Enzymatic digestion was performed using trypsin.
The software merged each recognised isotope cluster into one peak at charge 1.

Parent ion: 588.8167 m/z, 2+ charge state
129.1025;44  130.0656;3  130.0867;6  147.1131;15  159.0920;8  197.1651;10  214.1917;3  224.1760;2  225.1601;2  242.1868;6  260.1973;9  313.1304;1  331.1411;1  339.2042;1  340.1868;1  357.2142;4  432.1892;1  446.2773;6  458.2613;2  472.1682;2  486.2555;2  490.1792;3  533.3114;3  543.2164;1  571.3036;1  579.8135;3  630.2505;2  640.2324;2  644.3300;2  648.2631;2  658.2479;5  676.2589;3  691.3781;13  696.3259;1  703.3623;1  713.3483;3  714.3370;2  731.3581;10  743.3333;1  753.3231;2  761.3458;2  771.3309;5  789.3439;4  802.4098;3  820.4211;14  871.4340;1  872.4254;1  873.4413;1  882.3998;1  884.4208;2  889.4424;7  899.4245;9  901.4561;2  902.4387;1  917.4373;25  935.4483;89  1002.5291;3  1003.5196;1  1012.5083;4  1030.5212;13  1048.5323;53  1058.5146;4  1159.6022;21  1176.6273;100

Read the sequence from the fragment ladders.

Taking the precursor at m/z 588.8167 with its charge of 2+, we get a neutral mass of 1175.619 Da.

y fragments, read from the C-terminus, starting with one water and one proton (19.018):
y1 147.1131: +128.0953 = K
y2 260.1973: +113.0842 = L/I
y3 446.2773: +186.0800 = W
y4 533.3114: +87.0341 = S
y6 691.3781: +158.0667 = a gap consistent with A + S, or G + T
y7 820.4211: +129.0430 = E
y8 935.4483: +115.0272 = D
y9 1048.5323: +113.0840 = L/I
Gap from the last y ion to MH+: 128.09 = K

b ions in order from the N-terminus, measured from a proton (1.007):
b2 242.1868: +241.1795 = a gap consistent with K + L/I
b3 357.2142: +115.0274 = D
b4 486.2555: +129.0413 = E
b6 644.3300: +158.0745 = a gap consistent with A + S, or G + T
b7 731.3581: +87.0281 = S
b8 917.4373: +186.0792 = W
b9 1030.5212: +113.0839 = L/I
Spacing between the final b ion and MH+ minus water: 128.09 = K

Putting the steps together: KLDE(158.0745 Da)SWLK. This is not a full sequence. Leu and Ile weigh the same, so both are written L.

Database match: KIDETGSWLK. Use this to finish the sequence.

158.0745: TG, 158.069 by calculation
Total: 1175.619 Da calculated, 1175.619 Da from the precursor.

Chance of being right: 0.99
Ion assignments:
129.1025	y1-H2O
130.0867	y1-NH3
147.1131	y1
159.0920	Imm-W
214.1917	a2
224.1760	b2-H2O
225.1601	b2-NH3
242.1868	b2
260.1973	y2
313.1304	GSW-H2O internal
331.1411	GSW internal
339.2042	b3-H2O
340.1868	b3-NH3
357.2142	b3
432.1892	TGSW internal
446.2773	y3
458.2613	a4
486.2555	b4
533.3114	y4
579.8135	precursor-H2O++
644.3300	b6
691.3781	y6
703.3623	a7
713.3483	b7-H2O
714.3370	b7-NH3
731.3581	b7
802.4098	y7-H2O
820.4211	y7
889.4424	a8
899.4245	b8-H2O
917.4373	b8
935.4483	y8
1002.5291	a9
1012.5083	b9-H2O
1030.5212	b9
1048.5323	y9
1176.6273	precursor